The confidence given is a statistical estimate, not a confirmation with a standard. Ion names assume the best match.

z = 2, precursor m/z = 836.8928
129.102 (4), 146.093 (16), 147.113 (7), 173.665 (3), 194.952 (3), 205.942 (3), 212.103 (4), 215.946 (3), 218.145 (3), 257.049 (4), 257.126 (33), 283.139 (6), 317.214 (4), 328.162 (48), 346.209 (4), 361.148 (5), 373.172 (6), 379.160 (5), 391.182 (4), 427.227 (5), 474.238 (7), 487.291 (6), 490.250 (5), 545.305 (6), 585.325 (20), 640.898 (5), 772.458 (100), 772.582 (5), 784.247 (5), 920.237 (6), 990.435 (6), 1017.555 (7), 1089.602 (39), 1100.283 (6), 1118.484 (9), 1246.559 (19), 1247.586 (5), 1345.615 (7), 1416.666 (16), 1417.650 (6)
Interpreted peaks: [(147.11, "y1 +K"), (391.18, "y3 +ED"), (490.25, "y4 +V"), (990.44, "y8"), (1118.48, "y9 +Q"), (1246.56, "y10 +Q"), (1345.62, "y11 +V"), (1416.67, "y12 +A"), (257.13, "b2 +(cam)-AQ"), (328.16, "b3 +A"), (427.23, "b4 +V"), (129.10, "y1-H2O"), (373.17, "y3-H2O")]
Assignment: (cam)-AQAVQQNEQEVEDK
Chance of being right: 0.70
Competing matches: none in contention

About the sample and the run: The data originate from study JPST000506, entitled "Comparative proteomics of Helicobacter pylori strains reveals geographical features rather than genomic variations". The proteins had been digested by trypsin.